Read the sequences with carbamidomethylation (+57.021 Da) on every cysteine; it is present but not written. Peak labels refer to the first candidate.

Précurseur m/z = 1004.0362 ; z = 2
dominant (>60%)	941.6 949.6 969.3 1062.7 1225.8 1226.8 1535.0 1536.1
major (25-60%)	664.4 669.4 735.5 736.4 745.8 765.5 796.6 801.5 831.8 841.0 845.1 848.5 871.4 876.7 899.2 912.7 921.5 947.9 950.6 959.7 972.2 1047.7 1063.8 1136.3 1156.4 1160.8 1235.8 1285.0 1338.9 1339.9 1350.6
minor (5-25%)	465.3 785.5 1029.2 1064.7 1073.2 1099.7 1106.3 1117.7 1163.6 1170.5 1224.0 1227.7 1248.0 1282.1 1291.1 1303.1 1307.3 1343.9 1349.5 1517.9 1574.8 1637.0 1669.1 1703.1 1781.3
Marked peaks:
664.4,y5
735.5,y6
848.5,y7
949.6,y8
1062.7,y9
1225.8,y10
1338.9,y11
1535.0,y13
669.4,b7
1343.9,b13
1517.9,y13-NH3
765.5,b8-NH3
736.4,y6 iso1
950.6,y8 iso1
1063.8,y9 iso1
1226.8,y10 iso1
1339.9,y11 iso1
1536.1,y13 iso1
Sequence: NLGSTPVLYLTLANNNFR
Assignment confidence: 0.90
Chemical formula: C90H143N25O27
Calculated monoisotopic mass: 2006.0585 Da
Error: -0.3 ppm
Explained intensity: 43%
Bonds covered: 8 of 17
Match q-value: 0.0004
Neutral mass: 2006.058 Da
Residues the ladder does not order: N1-T5, P6-V7, N14-R18

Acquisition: In terms of species, the sample is from Populus tremula x Populus alba. The sample: strain: INRA 717-1B4; material: leaf; extract: chitin bead affinity pull-down, SDS-PAGE gel slice in-gel tryptic digest. Enzyme used for proteolysis: trypsin. The mass spectrometer used for acquisition was LTQ Orbitrap Velos. Fragment tolerance: 0.5 m/z.